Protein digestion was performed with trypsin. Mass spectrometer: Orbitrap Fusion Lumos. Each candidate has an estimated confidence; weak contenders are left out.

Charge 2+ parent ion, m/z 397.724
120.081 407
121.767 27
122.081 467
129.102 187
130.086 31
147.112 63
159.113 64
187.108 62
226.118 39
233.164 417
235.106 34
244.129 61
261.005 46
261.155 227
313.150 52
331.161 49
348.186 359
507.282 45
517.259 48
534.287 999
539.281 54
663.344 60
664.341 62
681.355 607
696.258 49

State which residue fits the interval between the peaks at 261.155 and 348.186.
For a gap of 87.031, the match is serine (S), with residue mass 87.032.

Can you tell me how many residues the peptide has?
Residue count: 7.

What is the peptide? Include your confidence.
IFSVSNK
Confidence: secure
Next best: n/a

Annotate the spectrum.
120.081 -> F immonium; 129.102 -> y1-H2O; 130.086 -> y1-NH3; 147.112 -> y1; 159.113 -> internal-SV-CO; 187.108 -> internal-SV; 233.164 -> a2; 235.106 -> internal-FS; 244.129 -> y2-NH3; 261.155 -> b2; 331.161 -> y3-NH3; 348.186 -> b3; 517.259 -> y5-NH3; 534.287 -> b5; 663.344 -> y6-H2O; 664.341 -> y6-NH3; 681.355 -> y6

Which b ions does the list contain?
b2, b3 and b5.

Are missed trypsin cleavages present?
Missed cleavages: none.

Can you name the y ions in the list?
y1 and y6.